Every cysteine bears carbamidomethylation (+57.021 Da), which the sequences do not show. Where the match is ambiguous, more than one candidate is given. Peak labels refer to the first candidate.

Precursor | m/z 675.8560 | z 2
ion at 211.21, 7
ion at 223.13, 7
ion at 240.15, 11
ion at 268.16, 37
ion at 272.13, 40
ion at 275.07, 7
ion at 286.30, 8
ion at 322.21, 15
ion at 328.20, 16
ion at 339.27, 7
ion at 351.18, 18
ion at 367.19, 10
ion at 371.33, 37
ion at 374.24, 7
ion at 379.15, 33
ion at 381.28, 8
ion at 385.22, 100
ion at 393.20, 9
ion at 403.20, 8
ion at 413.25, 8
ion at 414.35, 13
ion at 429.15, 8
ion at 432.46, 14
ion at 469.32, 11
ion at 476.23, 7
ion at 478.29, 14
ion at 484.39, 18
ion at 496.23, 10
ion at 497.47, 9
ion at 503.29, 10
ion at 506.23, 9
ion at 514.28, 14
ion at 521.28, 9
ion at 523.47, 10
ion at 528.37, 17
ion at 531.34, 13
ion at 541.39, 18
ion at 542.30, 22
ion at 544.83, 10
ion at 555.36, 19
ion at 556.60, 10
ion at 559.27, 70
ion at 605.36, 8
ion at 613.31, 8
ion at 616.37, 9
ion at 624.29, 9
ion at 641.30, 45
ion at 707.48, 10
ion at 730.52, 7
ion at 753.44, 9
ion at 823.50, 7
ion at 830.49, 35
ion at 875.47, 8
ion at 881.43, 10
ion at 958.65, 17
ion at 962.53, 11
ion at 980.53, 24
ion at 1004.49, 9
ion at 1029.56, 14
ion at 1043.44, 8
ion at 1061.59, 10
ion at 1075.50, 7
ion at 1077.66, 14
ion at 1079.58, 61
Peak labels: {"y2": 272.13, "y3": 371.33, "y4": 484.39, "y5": 555.36, "y8": 830.49, "y10": 958.65, "y11": 1029.56, "b3": 322.21, "b4": 393.20, "b6": 521.28, "b11": 980.53, "b12": 1079.58, "b6-H2O": 503.29, "b11-H2O": 962.53, "b12-H2O": 1061.59, "a2": 223.13}
Match: SYAAGASSTALVPR 99%
Mods: none; Theoretical neutral mass: 1349.6939 Da; Precursor error: +2.6 ppm; Intensity explained: 31%; Bonds covered: 7 of 13; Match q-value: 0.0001; Precursor neutral mass: 1349.697 Da; Order taken from the database: S1-A3, G5-A6, S7-T9, P13-R14

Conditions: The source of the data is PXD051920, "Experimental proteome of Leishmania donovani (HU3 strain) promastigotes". Organism: Leishmania donovani. Deep proteome profiling of Leishmania donovani HU3 promastigotes used for proteogenomic re-annotation of the genome, including new protein-coding genes, N-terminal extensions and post-translational modifications. A single cultured sample was digested by different procedures (S-Trap or in-gel, trypsin or chymotrypsin) and analysed by LC-MS/MS; there are no experimental groups. Mid-log promastigotes lysed in SDS/urea buffer; S-Trap trypsin digestion or short-run SDS-PAGE in-gel digestion with trypsin or chymotrypsin; C18 desalting; nanoLC (180 min gradient, C18) on LTQ-Orbitrap Velos Pro, top-20 DDA with dynamic exclusion. Proteins were cut into peptides with trypsin. Tandem mass spectra were obtained on LTQ Orbitrap Velos. The fragment scans are low resolution (about ±0.5 m/z).